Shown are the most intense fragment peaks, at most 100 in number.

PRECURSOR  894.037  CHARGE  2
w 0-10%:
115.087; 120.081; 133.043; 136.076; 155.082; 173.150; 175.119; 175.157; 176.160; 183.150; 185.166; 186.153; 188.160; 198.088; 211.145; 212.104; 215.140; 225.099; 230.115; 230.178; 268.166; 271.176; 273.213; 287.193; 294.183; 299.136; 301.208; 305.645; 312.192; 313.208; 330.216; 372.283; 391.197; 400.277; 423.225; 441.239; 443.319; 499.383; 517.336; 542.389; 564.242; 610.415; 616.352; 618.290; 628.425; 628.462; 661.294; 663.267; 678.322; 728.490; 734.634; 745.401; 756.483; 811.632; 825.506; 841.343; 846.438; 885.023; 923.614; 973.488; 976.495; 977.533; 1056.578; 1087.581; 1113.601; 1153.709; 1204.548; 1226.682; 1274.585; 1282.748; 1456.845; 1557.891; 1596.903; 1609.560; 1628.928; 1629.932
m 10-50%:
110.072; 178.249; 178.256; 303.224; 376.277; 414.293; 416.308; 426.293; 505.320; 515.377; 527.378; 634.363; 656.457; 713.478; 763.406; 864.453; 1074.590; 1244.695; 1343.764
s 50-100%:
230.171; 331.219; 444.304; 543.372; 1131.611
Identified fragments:
y1: 376.277
y2: 505.320
y3: 634.363
y4: 763.406
y5: 864.453
y6: 977.533
y7: 1074.590
y8: 1131.611
y9: 1244.695
y10: 1343.764
y11: 1456.845
b1: 331.219
b2: 444.304
b3: 543.372
b4: 656.457
b5: 713.478
b7: 923.614
b9: 1153.709
b10: 1282.748
y3-H2O: 616.352
y4-H2O: 745.401
y5-H2O: 846.438
y7-H2O: 1056.578
y8-H2O: 1113.601
y9-H2O: 1226.682
b2-H2O: 426.293
a1: 303.224
a2: 416.308
a3: 515.377
a4: 628.462
prec-H2O++: 885.023
int GP: 155.082
int PL-CO: 183.150
int PL: 211.145
int LT: 215.140
int LGP: 268.166
int PLT-H2O: 294.183
int PLT: 312.192
int PLTE: 441.239
whole tag: 230.171
Proposed peptide: [TMT6plex]-TIVLGPLTEEEK[TMT6plex]
Reliability: confident
Mods: a TMT 6/10/11-plex tag on the N-terminus and a TMT 6/10/11-plex tag on K12 | Elemental formula: C75[13C]8H141N15[15N]2O25 | Monoisotopic mass: 1786.0494 Da | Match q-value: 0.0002 | Protein match: Peptidase M24 (Dhaf_4587, B8FWU0) | Protein positions: 410-421 | Species: Desulfitobacterium hafniense

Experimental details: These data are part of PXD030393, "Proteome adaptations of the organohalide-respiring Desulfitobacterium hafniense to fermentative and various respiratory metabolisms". The sample was taken from Desulfitobacterium hafniense DCB-2. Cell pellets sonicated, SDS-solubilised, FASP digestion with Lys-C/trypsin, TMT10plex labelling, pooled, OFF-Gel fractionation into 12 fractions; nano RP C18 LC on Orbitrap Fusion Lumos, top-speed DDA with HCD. Experimental condition: strain: DCB-2; material: cells; extract: OFF-Gel peptide fraction; fraction: 02. Proteins were digested with trypsin. MS instrument: Orbitrap Fusion Lumos | fragmentation: HCD.